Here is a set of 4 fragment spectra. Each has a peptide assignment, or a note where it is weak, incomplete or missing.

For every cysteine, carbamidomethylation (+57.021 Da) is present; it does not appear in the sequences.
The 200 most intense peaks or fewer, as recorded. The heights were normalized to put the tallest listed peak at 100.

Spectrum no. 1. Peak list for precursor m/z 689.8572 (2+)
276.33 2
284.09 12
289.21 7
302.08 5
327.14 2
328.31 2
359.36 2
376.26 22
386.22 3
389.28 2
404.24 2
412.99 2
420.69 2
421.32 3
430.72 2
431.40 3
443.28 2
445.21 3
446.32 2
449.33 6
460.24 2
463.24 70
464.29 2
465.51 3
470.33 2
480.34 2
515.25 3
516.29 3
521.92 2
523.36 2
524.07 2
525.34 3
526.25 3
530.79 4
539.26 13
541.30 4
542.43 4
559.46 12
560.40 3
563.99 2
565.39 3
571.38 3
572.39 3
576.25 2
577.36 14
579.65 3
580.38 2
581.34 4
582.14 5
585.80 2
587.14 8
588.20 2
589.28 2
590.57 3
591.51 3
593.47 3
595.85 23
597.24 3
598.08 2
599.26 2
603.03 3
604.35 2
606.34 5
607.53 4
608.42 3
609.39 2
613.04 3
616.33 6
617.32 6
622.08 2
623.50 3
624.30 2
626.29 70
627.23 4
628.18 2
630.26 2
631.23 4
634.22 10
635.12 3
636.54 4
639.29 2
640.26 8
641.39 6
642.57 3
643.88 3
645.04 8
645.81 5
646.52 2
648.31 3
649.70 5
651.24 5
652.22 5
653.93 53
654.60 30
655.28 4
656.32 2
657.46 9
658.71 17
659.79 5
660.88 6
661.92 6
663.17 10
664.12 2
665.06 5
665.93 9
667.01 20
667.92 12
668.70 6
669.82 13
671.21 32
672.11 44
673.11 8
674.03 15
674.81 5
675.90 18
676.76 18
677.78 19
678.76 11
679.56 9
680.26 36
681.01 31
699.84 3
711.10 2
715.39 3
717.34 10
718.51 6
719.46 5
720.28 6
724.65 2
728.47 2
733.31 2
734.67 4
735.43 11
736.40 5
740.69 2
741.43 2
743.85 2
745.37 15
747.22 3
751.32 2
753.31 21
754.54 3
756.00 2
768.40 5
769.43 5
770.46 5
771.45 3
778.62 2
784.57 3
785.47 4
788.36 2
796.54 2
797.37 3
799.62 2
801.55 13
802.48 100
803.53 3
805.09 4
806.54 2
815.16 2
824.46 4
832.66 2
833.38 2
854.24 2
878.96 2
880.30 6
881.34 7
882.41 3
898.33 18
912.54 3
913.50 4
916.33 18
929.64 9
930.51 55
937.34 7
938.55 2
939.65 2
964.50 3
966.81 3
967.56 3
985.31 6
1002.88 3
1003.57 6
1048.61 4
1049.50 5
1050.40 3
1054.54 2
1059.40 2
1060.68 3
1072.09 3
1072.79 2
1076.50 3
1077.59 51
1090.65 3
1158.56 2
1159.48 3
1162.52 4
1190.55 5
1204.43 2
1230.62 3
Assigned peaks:
745.37	y6
802.48	y7
930.51	y8
1077.59	y9
539.26	y9²⁺
595.85	y10²⁺
449.33	b4
577.36	b5
634.22	b6
785.47	y7-NH3
912.54	y8-H2O
913.50	y8-NH3
559.46	b5-H2O
616.33	b6-H2O
421.32	a4
635.12	b6 isotope
803.53	y7 isotope
Top candidate: TSIFQGLYSSNR[Label:13C(6)] (confidence 0.65); else none of these (confidence 0.35)
Precursor neutral mass: 1377.700 Da

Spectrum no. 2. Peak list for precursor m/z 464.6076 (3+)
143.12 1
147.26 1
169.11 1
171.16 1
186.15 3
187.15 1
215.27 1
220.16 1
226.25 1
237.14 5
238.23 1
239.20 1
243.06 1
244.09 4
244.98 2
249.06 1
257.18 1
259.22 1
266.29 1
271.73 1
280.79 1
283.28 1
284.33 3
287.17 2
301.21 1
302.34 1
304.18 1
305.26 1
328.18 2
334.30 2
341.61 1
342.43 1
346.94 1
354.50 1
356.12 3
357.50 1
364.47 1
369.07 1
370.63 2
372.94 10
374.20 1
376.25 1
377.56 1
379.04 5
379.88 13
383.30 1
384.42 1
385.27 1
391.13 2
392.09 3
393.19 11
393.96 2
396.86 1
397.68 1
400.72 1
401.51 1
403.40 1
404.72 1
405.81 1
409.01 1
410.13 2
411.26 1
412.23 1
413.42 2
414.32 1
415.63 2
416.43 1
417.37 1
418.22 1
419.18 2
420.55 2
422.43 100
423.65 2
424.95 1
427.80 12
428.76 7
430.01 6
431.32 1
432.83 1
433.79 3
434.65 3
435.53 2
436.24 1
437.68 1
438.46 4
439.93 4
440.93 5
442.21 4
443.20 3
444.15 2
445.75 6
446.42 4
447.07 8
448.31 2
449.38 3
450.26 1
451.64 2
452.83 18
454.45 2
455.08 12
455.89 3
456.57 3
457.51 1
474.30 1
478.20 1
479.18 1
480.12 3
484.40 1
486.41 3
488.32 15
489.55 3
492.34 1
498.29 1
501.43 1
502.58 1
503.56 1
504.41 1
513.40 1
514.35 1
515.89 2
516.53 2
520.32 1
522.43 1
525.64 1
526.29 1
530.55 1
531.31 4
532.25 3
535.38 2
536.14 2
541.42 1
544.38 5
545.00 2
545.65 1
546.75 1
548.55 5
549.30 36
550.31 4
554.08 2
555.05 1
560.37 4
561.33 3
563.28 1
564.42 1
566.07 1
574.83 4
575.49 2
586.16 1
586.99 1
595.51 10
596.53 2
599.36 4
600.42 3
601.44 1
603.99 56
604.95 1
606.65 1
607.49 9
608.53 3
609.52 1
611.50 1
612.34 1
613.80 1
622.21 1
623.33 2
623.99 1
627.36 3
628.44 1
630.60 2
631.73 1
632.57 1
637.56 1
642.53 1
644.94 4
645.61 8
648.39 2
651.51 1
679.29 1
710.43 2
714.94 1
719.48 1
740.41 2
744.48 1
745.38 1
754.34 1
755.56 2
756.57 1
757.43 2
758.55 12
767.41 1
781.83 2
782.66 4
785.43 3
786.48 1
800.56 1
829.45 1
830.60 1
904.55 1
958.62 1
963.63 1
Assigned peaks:
607.49	y5
372.94	y6²⁺
422.43	y7²⁺
544.38	y9²⁺
549.30	b5
785.43	b7
393.19	b7²⁺
531.31	b5-H2O
550.31	b5 isotope
608.53	y5 isotope
786.48	b7 isotope
Top candidate: GK[Label:13C(6)]LEDVHLPFPK[Label:13C(6)] (confidence 0.95)
Modifications: a heavy SILAC label on K2 and a heavy SILAC label on K12
Matched intensity: 29%
Bond coverage: 4 of 11
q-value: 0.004
Protein: Protein arginine N-methyltransferase 1 (HMT1, P38074)
Organism: Saccharomyces cerevisiae
Precursor neutral mass: 1390.801 Da

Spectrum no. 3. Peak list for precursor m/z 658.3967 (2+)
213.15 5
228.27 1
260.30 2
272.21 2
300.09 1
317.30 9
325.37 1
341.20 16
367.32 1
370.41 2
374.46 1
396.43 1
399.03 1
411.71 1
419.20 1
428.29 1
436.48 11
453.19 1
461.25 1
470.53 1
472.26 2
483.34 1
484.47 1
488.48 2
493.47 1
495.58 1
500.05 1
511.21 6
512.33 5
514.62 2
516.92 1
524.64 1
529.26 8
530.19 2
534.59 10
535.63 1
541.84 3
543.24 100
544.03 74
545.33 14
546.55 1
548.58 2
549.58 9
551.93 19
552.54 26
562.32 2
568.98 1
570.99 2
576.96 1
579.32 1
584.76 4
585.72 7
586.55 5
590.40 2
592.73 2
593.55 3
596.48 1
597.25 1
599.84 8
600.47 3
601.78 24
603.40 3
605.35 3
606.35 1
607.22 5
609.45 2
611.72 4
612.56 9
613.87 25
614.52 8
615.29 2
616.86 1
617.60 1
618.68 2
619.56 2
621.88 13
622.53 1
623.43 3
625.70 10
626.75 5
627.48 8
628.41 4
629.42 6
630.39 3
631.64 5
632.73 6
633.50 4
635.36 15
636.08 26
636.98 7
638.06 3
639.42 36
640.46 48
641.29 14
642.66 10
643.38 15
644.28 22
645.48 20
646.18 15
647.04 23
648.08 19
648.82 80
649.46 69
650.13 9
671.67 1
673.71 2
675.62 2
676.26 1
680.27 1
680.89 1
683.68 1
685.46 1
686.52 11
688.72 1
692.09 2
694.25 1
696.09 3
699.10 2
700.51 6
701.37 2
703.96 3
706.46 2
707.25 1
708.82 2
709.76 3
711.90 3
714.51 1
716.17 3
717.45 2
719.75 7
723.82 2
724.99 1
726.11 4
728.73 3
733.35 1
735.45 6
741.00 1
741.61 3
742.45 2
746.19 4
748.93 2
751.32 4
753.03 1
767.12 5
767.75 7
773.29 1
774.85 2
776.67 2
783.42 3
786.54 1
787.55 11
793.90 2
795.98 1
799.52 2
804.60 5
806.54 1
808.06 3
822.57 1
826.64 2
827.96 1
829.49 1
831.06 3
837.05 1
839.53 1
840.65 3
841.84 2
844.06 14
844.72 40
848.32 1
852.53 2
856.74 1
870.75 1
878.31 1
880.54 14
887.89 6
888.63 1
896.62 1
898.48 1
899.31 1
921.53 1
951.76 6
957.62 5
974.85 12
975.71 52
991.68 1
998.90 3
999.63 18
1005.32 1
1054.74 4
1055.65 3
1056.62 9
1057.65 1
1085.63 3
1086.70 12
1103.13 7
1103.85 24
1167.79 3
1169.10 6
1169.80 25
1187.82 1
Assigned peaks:
436.48	y4
549.58	y5
686.52	y6
787.55	y7
844.72	y8
975.71	y9
1103.85	y10
552.54	y10²⁺
213.15	b2
341.20	b3
529.26	b5
880.54	b8
826.64	y8-H2O
957.62	y9-H2O
1086.70	y10-NH3
612.56	b6-H2O
649.46	precursor-H2O²⁺
530.19	b5 isotope
Top candidate: IVQMGTHILGIK[Label:13C(6)] (confidence 0.99)
Modifications: a heavy SILAC label on K12
Matched intensity: 23%
Bond coverage: 7 of 11
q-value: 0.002
Precursor neutral mass: 1314.779 Da

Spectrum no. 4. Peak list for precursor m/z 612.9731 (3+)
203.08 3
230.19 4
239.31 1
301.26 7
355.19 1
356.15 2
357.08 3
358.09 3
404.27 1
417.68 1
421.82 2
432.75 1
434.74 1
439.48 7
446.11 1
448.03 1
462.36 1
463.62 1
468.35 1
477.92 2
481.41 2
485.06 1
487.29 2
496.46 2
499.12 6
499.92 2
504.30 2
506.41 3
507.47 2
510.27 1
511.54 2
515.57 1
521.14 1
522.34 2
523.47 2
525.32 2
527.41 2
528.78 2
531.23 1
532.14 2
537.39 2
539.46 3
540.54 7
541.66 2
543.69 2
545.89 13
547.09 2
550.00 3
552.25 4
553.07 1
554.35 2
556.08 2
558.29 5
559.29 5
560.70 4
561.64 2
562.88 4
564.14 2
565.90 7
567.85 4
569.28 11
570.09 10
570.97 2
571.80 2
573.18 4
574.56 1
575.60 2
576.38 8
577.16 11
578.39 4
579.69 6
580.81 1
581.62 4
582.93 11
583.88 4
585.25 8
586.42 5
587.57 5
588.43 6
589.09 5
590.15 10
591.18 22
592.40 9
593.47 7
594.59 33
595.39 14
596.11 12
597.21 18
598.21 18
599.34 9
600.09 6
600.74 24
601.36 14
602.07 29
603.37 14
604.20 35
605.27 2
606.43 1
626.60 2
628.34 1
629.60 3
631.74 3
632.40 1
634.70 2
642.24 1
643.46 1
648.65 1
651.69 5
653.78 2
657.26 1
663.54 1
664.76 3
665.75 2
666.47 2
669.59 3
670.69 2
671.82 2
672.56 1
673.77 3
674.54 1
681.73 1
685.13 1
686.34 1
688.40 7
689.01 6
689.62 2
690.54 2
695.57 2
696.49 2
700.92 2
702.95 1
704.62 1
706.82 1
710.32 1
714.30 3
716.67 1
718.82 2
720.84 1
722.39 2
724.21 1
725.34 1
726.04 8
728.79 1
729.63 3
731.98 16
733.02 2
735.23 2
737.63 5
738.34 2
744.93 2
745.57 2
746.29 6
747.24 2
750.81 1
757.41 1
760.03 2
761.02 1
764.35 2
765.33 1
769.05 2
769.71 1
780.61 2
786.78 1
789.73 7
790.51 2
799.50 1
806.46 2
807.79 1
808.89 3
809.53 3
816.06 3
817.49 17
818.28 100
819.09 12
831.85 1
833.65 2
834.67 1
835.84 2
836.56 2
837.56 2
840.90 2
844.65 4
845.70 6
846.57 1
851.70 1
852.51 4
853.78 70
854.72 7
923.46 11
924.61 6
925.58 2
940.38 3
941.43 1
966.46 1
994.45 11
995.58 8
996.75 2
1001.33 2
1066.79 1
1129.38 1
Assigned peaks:
818.28	y14²⁺
545.89	y14³⁺
853.78	y15²⁺
203.08	b2
Top candidate: MAGSDIHEALHYPVYK[Label:13C(6)] (confidence 0.95)
Modifications: a heavy SILAC label on K16
Matched intensity: 18%
Bond coverage: 2 of 15
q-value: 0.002
Protein: UPF0744 protein YSC83 (YSC83, P32792)
Organism: Saccharomyces cerevisiae
Precursor neutral mass: 1835.897 Da

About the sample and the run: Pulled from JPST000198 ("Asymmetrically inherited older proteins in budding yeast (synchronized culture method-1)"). In terms of species, the sample is from Saccharomyces cerevisiae. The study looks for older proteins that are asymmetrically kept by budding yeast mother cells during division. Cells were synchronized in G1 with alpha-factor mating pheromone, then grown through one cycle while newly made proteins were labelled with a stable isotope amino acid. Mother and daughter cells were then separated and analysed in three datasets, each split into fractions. The proteins had been digested by trypsin. The instrument in this experiment was LTQ Orbitrap. Fragment masses are of low resolution, good to about 0.5 m/z.